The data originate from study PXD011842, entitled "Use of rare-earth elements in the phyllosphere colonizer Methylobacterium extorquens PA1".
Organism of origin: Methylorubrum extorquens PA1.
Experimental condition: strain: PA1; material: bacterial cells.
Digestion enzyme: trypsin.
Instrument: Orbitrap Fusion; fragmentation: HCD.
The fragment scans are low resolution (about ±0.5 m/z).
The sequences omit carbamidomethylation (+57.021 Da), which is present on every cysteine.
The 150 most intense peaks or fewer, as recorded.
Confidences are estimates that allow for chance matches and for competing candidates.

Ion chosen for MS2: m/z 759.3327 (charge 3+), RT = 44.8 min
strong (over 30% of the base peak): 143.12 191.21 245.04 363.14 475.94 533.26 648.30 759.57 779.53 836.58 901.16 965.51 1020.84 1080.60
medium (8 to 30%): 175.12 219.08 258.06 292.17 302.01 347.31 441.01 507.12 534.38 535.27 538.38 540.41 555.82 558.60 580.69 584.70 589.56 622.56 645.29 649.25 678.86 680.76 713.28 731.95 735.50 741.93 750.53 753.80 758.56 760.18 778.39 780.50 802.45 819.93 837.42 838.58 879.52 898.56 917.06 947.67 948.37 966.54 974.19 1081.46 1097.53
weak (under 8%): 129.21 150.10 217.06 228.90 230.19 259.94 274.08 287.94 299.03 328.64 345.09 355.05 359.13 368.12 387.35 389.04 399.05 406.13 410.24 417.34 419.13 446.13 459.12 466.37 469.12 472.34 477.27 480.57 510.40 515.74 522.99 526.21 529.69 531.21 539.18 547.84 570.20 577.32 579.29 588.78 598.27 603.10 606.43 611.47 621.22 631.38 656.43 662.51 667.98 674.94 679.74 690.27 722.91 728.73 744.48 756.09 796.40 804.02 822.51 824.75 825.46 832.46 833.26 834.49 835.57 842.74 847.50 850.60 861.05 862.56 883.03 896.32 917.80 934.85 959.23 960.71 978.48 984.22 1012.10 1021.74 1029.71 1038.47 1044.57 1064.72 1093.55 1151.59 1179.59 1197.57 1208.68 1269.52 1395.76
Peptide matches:
#1 SMQEYKDTGGVDEGMDGISTR (secure)
Formula: C91H146N26O38S2 | Calculated monoisotopic mass: 2274.9733 Da | Mass error: +1.3 ppm | Bond coverage: 10 of 20 | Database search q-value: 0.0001 | Observed mass: 2274.976 Da | Order not fixed by the main ion series: S1-M2, E4-G10, D12-E13, G17-I18, S19-T20
Fragment assignments: y1 = 175.12, a2 = 191.21, b2 = 219.08, y2-H2O = 258.06, b3 = 347.31, y3 = 363.14, b4 or y4 = 475.94, y5 = 533.26, y5 13C = 534.38, y6 = 648.30, y6 13C = 649.25, y7 = 779.53, y7 13C = 780.50, y8 = 836.58, y8 13C = 837.42, y17^2+ or b17^2+ = 901.16, y9-NH3 or b18-H2O^2+ = 948.37, y9 or y18^2+ = 965.51, y10 = 1080.60, y10 13C = 1081.46, b10 = 1097.53